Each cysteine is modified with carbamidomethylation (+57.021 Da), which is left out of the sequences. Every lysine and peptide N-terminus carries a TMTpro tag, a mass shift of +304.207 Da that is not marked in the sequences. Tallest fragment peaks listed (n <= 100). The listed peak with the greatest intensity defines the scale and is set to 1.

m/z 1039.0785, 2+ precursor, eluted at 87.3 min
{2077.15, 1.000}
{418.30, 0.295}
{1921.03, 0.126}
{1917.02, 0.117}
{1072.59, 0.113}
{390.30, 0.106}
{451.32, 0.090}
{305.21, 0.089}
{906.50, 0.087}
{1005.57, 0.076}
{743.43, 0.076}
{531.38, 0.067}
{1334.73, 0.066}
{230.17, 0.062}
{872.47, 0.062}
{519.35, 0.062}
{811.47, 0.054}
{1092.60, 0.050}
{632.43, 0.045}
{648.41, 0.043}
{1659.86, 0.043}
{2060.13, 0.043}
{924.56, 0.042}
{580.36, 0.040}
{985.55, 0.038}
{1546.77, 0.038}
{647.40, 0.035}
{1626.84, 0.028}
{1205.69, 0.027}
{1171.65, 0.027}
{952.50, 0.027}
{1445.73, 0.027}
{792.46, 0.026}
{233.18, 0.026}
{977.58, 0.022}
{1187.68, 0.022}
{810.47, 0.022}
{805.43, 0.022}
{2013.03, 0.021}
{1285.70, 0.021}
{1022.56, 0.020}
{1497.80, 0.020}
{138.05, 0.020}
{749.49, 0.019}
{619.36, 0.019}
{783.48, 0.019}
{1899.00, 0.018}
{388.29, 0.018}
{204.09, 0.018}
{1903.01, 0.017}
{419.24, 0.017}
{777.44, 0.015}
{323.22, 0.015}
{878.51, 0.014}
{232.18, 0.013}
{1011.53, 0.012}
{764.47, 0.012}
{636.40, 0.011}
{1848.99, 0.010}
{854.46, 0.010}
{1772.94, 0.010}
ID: ILTCNVSLEYEK (prob. 99%)
Mods: only the fixed ones | Error: +0.1 ppm | Share of listed intensity explained: 73% | Backbone bonds with an ion: 11 of 11 | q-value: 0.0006 | Protein: T-complex protein 1 subunit zeta (Cct6a, F7ELS2) | Taxon: Rattus norvegicus | Residues the ladder does not order: none
Peak labels: whole tag (305.21) | a1 (390.30) | b1 (418.30) | y1 (451.32) | b2 (531.38) | y2 (580.36) | b3 (632.43) | y3 (743.43) | a4 (764.47) | b4 (792.46) | y4-H2O (854.46) | y4 (872.47) | a5 (878.51) | b5 (906.50) | a6 (977.58) | y5 (985.55) | b6 (1005.57) | y6 (1072.59) | b7 (1092.60) | y7 (1171.65) | b8-H2O (1187.68) | b8 (1205.69) | y8 (1285.70) | b9 (1334.73) | y9 (1445.73) | b10 (1497.80) | y10 (1546.77) | b11 (1626.84) | y11 (1659.86) | precursor (2077.15)

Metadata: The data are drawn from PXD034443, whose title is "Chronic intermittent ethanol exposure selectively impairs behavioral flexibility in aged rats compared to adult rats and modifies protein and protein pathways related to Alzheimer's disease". The sample comes from Rattus norvegicus. The sample was digested using trypsin. The mass spectrometer was Q Exactive HF.